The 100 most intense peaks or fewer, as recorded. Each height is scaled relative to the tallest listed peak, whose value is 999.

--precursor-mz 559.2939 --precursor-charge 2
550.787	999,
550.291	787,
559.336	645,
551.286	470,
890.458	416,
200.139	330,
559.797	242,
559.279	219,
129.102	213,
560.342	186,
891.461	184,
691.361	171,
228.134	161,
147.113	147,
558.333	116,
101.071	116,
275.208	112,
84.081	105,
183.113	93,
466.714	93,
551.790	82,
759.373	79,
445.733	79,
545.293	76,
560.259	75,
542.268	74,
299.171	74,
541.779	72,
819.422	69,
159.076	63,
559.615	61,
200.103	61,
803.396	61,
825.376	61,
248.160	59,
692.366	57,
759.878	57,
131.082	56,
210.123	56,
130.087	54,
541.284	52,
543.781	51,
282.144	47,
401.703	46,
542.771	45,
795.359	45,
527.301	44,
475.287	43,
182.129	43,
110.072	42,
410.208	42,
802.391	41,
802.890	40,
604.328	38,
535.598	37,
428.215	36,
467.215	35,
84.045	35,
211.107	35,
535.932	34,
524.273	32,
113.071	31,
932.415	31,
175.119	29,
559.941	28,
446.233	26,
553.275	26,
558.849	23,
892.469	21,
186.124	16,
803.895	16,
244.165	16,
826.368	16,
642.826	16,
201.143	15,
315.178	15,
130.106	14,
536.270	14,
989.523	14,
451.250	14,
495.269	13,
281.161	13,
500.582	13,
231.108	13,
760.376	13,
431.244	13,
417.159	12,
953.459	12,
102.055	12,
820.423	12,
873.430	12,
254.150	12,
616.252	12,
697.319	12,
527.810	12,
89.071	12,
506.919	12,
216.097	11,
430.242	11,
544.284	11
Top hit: QVAQSEAEKK
Match confidence: 90%
Modified residues: none; Elemental formula: C46H80N14O18; Calculated monoisotopic mass: 1116.5775 Da; Explained intensity: 61%; Measured neutral mass: 1116.573 Da; Residues the ladder does not order: A7-E8
Peak identities: 84.045: imm E-H2O; 84.081: imm K-NH3; 101.071: a1; 102.055: imm E; 129.102: y1-H2O; 130.087: y1-NH3; 130.106: y1-H2O isotope; 147.113: y1; 200.103: internal AQ; 200.139: a2; 201.143: a2 isotope; 210.123: b2-H2O; 211.107: b2-NH3; 216.097: internal QS; 228.134: b2; 275.208: y2; 281.161: b3-H2O; 282.144: b3-NH3; 299.171: b3; 401.703: y7-NH3^2+; 417.159: internal SEAE; 445.733: y8^2+; 446.233: y8^2+ isotope; 475.287: y4; 495.269: y9^2+; 550.291: parent-H2O^2+; 550.787: parent-NH3^2+; 551.286: parent-NH3^2+ isotope; 551.790: parent-NH3^2+ 2nd isotope; 604.328: y5; 691.361: y6; 692.366: y6 isotope; 697.319: b7-NH3; 802.391: y7-NH3; 819.422: y7; 820.423: y7 isotope; 825.376: b8-H2O; 873.430: y8-NH3; 890.458: y8; 891.461: y8 isotope; 892.469: y8 2nd isotope; 953.459: b9-H2O; 989.523: y9

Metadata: Taxon: Homo sapiens. Recorded for this sample: material: glioblastoma cell line cells. Fragmentation mode: HCD.